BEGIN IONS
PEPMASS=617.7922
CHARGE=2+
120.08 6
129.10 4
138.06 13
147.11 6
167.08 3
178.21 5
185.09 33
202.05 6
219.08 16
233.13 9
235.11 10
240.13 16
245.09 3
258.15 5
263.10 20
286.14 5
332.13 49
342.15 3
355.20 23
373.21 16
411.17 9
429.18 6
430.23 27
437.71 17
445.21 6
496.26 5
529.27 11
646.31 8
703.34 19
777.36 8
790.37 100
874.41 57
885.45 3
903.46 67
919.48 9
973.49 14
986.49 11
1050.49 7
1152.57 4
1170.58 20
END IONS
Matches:
#1 (ac)-AAM(ox)ISSWGPEK (prob. 0.99)
Molecular formula: C54H83N13O18S
Calculated monoisotopic mass: 1233.5700 Da
Mass error: -0.1 ppm
Bonds covered: 7 of 10
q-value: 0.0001
From protein: Signal recognition particle 19 kDa protein (LOC113500673, A0A7E5WA30)
Neutral mass: 1233.570 Da
Order not fixed by the main ion series: A1-A2, S6-W7, P9-E10
Labelled peaks:
mz,ion
129.10,y1-H2O
147.11,y1
167.08,b2-H2O
185.09,b2
219.08,int(AM(ox))
258.15,y2-H2O
332.13,b3
355.20,y3-H2O
373.21,y3
430.23,y4
445.21,b4
703.34,y6
790.37,y7
885.45,y8-H2O
903.46,y8
986.49,y9-CH4SO
1050.49,y9

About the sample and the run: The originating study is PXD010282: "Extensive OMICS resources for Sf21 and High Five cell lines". The study covers Spodoptera frugiperda and Trichoplusia ni. The sample: strain: High Five; material: cells; extract: tryptic peptides, high pH reversed-phase prefractionated; method: MaxQuant Andromeda peak list, HCD FTMS. The proteins were cleaved with trypsin. Fragments with a clear isotope pattern were recalculated as singly charged ions.